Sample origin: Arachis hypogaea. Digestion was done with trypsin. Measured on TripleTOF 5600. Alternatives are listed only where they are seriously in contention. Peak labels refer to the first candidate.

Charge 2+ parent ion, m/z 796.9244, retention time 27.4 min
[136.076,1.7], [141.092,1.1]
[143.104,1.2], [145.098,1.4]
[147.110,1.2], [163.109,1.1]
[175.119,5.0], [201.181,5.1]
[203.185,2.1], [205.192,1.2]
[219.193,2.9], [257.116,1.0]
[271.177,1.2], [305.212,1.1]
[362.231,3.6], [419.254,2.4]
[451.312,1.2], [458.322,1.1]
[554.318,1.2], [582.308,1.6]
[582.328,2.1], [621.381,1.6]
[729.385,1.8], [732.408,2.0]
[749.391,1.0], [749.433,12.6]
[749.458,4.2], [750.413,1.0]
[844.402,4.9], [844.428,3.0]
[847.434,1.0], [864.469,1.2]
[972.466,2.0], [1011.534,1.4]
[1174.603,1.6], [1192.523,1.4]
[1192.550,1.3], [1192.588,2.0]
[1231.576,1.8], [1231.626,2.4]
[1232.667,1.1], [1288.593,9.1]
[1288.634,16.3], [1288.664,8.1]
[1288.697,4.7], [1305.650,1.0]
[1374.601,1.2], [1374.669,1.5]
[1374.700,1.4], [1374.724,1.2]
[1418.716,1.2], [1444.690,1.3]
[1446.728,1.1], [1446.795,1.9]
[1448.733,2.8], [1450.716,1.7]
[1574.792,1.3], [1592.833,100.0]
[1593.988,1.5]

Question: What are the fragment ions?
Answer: 175.12 y1 +R | 621.38 y5 | 749.43 y6 +Q | 864.47 y7 +D | 1011.53 y8 +F | 1174.60 y9 +Y | 1231.63 y10 +G | 362.23 b1 +(itraq8)-G | 419.25 b2 +G | 582.33 b3 +Y | 729.39 b4 +F | 844.40 b5 +D | 972.47 b6 +Q | 1192.55 b8 +YG | 1305.65 b9 +I | 1418.72 b10 +I | 271.18 y2-17 | 732.41 y6-17 | 847.43 y7-17 | 1288.63 b9-17 | 554.32 a3 | 1592.83 p | 136.08 imm Y | 305.21 tag ion

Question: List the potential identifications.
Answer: (itraq8)-GGYFDQYGIIR, very strong

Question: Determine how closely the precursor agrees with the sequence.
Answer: Calculation gives m/z 796.9223, hence an error of +2.6 ppm.

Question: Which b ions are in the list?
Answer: b1, b2, b3, b4, b5, b6, b8, b9 and b10.